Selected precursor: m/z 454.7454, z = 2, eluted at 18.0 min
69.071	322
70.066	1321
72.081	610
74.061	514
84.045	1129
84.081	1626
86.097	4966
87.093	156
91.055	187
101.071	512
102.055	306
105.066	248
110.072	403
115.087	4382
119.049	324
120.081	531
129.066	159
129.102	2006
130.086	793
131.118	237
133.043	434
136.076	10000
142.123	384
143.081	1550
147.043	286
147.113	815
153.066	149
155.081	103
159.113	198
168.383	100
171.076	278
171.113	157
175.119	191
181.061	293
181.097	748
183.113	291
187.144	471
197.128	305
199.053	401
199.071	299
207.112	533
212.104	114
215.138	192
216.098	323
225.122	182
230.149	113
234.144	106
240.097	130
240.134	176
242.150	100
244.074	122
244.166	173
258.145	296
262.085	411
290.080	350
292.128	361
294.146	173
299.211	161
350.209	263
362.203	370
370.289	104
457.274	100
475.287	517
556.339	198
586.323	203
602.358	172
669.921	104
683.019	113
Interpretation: AAYQLSQK (prob. 85%)
Modified residues: none
Formula: C40H65N11O13
Theoretical neutral mass: 907.4763 Da
Precursor error: -0.1 ppm
Cleavages seen: 4 of 7
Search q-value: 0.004
From protein: Glycerol-3-phosphate dehydrogenase [NAD(P)+] (gpsA, A0A0B6AIZ0)
Ions assigned:
  136.08 Y immonium
  86.10 L/I immonium
  115.09 a2
  129.10 y1-H2O
  84.08 K-NH3 immonium
  143.08 b2
  84.05 Q-NH3 immonium
  147.11 y1
  130.09 y1-NH3
  475.29 y4
  101.07 Q immonium
  362.20 y3
  292.13 int(YQ)
  216.10 int(SQ)
  258.15 y2-NH3
  586.32 y5-NH3
  457.27 y4-H2O
  242.15 int(QL)

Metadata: Sample source (organism): Priestia megaterium NBRC 15308 = ATCC 14581. Recorded for this sample: strain: NBRC 15308 (ATCC 14581). Digestion protease: trypsin. Recorded on Q Exactive.